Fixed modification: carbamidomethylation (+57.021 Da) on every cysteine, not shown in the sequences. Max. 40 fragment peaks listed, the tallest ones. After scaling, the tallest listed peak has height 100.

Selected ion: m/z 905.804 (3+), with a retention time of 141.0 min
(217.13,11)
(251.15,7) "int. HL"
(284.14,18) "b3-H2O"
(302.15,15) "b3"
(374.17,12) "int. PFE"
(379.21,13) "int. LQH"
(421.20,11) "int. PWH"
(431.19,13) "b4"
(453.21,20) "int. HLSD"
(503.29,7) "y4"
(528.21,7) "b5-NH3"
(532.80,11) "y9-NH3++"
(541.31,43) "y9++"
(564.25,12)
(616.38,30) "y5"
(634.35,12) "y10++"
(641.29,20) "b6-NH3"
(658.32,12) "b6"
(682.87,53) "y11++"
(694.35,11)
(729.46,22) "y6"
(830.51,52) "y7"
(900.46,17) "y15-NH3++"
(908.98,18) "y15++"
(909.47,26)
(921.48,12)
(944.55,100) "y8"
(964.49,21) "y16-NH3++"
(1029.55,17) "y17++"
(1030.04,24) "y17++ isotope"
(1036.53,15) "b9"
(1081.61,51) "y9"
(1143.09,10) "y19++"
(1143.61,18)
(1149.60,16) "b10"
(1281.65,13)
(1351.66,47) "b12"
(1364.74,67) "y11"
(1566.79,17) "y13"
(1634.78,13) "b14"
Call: GPFENLLQHLSDPWHNTIINTIR, 0.99
Mods: none
Molecular formula: C123H187N35O35
Share of listed intensity explained: 89%
Bond coverage: 14 of 22
Measured neutral mass: 2714.390 Da
Residues the ladder does not order: G1-F3, N5-L6, L7-Q8, S11-D12, N20-R23

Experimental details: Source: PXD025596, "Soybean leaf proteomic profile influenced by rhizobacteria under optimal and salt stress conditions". The analysed material came from Glycine max. Leaf protein extracted with a plant total protein kit after methanol/acetone washes, tryptic digestion, shotgun LC-MS/MS on Orbitrap, Mascot search against soybean RefSeq. Experimental condition: material: leaf; setting: growth chamber, vermiculite; time: 28 days after planting. Enzymatic digestion was performed using trypsin. The instrument used was Q Exactive HF.